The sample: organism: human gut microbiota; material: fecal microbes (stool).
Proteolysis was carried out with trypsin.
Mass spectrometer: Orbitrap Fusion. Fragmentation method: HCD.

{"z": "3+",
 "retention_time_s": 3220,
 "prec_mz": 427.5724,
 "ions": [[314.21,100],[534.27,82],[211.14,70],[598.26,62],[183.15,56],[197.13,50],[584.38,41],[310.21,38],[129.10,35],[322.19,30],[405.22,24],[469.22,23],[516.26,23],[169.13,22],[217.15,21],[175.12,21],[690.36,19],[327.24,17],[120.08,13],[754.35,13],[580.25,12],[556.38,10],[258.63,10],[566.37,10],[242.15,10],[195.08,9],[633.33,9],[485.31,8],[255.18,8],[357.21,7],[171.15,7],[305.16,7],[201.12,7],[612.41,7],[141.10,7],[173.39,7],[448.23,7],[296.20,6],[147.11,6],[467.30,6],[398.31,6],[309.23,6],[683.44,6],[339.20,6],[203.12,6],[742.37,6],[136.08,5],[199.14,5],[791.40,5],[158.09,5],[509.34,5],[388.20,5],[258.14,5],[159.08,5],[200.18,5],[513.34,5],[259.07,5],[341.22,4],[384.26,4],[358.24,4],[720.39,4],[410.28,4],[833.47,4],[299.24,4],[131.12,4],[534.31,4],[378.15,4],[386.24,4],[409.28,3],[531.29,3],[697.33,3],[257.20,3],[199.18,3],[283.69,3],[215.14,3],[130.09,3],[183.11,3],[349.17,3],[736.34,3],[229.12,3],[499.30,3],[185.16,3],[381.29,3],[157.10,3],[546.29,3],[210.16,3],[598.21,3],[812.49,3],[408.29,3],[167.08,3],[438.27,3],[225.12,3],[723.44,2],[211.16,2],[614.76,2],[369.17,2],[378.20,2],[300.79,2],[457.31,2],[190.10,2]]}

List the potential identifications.
KVVVTGVEM(+15.99)FR 99%

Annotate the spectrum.
y(1) 175.12
y(2) 322.19
y(3) 469.22
y(4) 598.26
y(5) 697.33
y(5)++ 349.17
y(6) 754.35
b(3) 327.24
b(6) 584.38
b(7) 683.44
b(8) 812.49
y(1)-NH3 158.09
y(2)-NH3 305.16
y(3)-CH4SO 405.22
y(4)-CH4SO 534.27
y(4)-H2O 580.25
y(5)-CH4SO 633.33
y(6)-CH4SO 690.36
y(6)-H2O 736.34
y(7)-CH4SO 791.40
b(2)-H2O 210.16
b(2)-NH3 211.14
b(3)-H2O 309.23
b(3)-NH3 310.21
b(4)-H2O 408.29
b(4)-NH3 409.28
b(5)-H2O 509.34
b(5)-H2O++ 255.18
b(6)-H2O 566.37
b(6)-H2O++ 283.69
a(2) 200.18
a(3) 299.24
a(6) 556.38
int(VTG) 258.14
int(VVTG) 357.21
imm(F) 120.08

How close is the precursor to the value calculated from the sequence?
The m/z should be 427.5726 in theory, so the error is -0.4 ppm.

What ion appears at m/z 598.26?
mz=598.26; ion=y(4); description=the last 4 residues (EMFR), charge 1+

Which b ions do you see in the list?
b3, b6, b7 and b8.

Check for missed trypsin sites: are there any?
1; cleavage was missed after K1.